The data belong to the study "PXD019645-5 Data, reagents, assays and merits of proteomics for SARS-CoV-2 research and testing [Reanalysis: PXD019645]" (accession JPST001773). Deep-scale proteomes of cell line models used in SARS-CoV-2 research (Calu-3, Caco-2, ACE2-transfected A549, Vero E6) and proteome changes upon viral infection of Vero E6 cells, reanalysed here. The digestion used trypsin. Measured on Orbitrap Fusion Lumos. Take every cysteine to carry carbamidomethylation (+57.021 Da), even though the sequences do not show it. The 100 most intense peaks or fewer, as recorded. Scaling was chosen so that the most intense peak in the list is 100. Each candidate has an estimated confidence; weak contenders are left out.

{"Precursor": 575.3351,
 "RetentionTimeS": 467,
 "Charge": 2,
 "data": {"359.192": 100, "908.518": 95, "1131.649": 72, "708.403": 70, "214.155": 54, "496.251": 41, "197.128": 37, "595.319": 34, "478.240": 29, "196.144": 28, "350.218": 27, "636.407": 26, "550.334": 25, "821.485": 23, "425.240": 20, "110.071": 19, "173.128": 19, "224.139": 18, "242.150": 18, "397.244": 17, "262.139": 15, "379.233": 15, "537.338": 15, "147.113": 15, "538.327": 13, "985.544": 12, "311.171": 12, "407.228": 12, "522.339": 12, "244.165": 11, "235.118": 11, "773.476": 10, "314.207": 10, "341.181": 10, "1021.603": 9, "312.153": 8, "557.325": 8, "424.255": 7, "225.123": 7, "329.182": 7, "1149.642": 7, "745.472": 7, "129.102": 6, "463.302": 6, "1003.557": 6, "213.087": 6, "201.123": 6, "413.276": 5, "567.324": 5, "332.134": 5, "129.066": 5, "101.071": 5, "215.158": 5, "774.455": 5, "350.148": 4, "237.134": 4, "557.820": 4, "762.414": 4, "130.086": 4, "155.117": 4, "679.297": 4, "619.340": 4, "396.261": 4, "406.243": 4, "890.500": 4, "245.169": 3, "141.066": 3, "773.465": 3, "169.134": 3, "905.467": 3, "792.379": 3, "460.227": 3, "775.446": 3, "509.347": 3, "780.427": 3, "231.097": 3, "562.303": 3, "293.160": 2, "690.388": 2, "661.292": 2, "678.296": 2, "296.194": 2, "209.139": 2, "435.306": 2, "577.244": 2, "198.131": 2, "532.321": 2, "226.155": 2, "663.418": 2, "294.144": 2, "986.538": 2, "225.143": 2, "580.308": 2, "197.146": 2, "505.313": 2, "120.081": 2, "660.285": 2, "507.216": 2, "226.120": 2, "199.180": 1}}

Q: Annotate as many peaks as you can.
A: 101.071 -> a1 | 110.071 -> H immonium | 129.102 -> y1-H2O | 130.086 -> y1-NH3 | 147.113 -> y1 | 173.128 -> LS-CO internal | 201.123 -> LS internal | 209.139 -> VH-CO internal | 213.087 -> PD internal | 214.155 -> a2 | 215.158 -> a2+i | 224.139 -> b2-H2O | 225.123 -> b2-NH3 | 225.143 -> b2-H2O+i | 235.118 -> HP internal | 237.134 -> VH internal | 242.150 -> b2 | 262.139 -> y2 | 296.194 -> LSI-H2O internal | 311.171 -> b3-H2O | 312.153 -> b3-NH3 | 314.207 -> LSI internal | 329.182 -> b3 | 341.181 -> y3-H2O | 350.148 -> HPD internal | 350.218 -> LVH internal | 359.192 -> y3 | 413.276 -> SILV internal | 424.255 -> b4-H2O | 425.240 -> b4-NH3 | 463.302 -> ILVH internal | 478.240 -> y4-H2O | 496.251 -> y4 | 537.338 -> b5-H2O | 538.327 -> b5-NH3 | 595.319 -> y5 | 636.407 -> b6-H2O | 690.388 -> y6-H2O | 708.403 -> y6 | 773.465 -> b7-H2O | 774.455 -> b7-NH3 | 821.485 -> y7 | 890.500 -> y8-H2O | 908.518 -> y8 | 985.544 -> b9-H2O | 986.538 -> b9-H2O+i | 1003.557 -> b9 | 1021.603 -> y9

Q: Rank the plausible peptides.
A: QLSILVHPDK - 0.99

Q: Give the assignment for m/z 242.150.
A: What appears at m/z 242.150 is b2, namely the first 2 residues (QL), charge 1+.

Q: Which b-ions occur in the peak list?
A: b2, b3 and b9.

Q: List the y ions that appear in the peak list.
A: y1, y2, y3, y4, y5, y6, y7, y8 and y9.

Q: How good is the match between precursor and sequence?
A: Calculation gives m/z 575.3350, hence an error of +0.3 ppm.